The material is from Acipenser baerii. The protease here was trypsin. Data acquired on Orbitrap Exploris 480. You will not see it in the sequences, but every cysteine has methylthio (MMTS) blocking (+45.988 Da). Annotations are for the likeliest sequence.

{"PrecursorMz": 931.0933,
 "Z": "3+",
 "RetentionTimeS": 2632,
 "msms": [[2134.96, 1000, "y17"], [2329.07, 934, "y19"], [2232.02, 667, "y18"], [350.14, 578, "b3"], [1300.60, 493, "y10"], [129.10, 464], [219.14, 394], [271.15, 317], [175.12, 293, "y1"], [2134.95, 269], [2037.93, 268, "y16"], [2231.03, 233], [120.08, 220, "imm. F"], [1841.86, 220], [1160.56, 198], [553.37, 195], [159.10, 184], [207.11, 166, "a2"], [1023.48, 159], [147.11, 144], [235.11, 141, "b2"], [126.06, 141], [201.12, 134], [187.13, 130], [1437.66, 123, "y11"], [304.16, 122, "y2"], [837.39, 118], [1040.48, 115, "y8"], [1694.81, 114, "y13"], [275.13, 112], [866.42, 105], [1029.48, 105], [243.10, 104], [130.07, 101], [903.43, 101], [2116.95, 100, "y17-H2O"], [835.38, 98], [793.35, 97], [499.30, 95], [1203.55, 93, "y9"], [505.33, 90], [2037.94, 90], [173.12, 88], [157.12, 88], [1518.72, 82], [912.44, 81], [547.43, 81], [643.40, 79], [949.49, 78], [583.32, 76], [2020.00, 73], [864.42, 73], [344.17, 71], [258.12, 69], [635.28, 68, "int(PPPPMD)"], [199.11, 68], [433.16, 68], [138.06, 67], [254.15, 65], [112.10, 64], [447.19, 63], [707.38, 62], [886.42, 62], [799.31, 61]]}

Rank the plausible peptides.
* SFDIPPPPMDKEHPYYQNISMER, 90%

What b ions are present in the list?
b2 and b3.

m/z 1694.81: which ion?
That's y13 at m/z 1694.81, in other words the last 13 residues (KEHPYYQNISMER), charge 1+.